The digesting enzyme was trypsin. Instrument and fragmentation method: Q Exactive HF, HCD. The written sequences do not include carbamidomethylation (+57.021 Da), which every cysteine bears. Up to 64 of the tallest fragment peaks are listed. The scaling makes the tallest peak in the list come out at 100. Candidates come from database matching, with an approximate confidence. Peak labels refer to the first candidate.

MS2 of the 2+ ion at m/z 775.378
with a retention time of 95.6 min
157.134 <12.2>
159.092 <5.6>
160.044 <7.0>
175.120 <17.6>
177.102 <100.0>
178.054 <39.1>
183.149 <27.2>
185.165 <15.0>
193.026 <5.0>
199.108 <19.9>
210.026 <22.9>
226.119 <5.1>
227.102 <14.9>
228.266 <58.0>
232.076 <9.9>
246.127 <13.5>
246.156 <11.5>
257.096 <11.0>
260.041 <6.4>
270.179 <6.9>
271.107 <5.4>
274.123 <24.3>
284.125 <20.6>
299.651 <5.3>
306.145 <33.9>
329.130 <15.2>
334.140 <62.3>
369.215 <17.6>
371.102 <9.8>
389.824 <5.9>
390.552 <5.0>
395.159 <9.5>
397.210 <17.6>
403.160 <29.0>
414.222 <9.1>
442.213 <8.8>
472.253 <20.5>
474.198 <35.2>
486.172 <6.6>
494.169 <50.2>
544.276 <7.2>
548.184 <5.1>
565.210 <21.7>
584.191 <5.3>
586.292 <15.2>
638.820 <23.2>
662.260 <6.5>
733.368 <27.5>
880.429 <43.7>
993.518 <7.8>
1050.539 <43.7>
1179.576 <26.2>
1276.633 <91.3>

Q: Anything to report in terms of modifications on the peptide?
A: No, none to report.

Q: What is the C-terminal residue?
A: It is arginine (R).

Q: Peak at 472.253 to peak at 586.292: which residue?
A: The spacing comes out at 114.039. That corresponds to asparagine (N), residue mass 114.043.

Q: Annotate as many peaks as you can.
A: y1 175.120; y2 246.156; y4 472.253; y5 586.292; y6 733.368; y7 880.429; y8 993.518; y9 1050.539; y10 1179.576; y11 1276.633; y11(2+) 638.820; b2 274.123; a2 246.127; PEG internal 284.125; PEGL internal 397.210; PEGLF internal 544.276

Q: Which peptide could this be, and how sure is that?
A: LCPEGLFFNPEAR
Chance of being right: 99%
Other contenders: none found

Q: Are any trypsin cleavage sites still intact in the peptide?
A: None.

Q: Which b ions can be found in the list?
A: b2.

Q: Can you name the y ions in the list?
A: y1, y2, y4, y5, y6, y7, y8, y9, y10 and y11.